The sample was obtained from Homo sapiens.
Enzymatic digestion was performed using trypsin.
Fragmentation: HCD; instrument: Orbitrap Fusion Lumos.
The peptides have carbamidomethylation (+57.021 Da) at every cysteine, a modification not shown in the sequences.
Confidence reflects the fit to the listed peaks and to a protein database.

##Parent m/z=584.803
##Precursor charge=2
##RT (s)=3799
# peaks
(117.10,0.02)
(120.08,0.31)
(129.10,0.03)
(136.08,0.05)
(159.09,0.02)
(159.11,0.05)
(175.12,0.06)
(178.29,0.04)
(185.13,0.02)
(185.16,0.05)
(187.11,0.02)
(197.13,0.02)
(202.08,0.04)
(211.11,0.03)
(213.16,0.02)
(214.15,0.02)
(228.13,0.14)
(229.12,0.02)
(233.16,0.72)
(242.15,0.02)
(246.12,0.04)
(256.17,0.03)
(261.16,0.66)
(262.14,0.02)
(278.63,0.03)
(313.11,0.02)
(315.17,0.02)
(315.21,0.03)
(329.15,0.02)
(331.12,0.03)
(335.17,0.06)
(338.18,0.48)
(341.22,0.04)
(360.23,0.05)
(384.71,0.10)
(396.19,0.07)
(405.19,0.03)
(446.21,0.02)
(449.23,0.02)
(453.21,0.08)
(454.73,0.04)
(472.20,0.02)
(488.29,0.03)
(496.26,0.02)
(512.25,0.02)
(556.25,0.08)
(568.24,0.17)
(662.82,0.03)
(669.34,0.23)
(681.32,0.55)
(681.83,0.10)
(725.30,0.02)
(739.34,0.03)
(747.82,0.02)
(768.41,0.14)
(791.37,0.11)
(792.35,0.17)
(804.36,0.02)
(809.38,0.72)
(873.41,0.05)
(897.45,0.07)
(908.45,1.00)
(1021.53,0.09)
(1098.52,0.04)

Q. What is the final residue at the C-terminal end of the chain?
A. Residue: arginine (R).

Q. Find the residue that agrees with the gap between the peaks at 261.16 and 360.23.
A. The spacing comes out at 99.07. That corresponds to valine (V), residue mass 99.07.

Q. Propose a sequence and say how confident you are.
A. FLVQLDDYR [almost certain]

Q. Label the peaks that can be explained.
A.
mz,ion
908.45,y7
809.38,y6
233.16,a2
261.16,b2
681.32,y5
338.18,y2
120.08,imm(F)
568.24,y4
792.35,y6-NH3
228.13,internal VQ
791.37,y6-H2O
1021.53,y8
453.21,y3
396.19,y6-H2O^2
175.12,y1
360.23,b3
185.16,internal LV-CO
136.08,imm(Y)
341.22,internal LVQ
454.73,y7^2
488.29,b4
405.19,y6^2
242.15,internal QL
213.16,internal LV
229.12,internal LD
472.20,internal QLDD
446.21,y7-NH3^2
214.15,internal QL-CO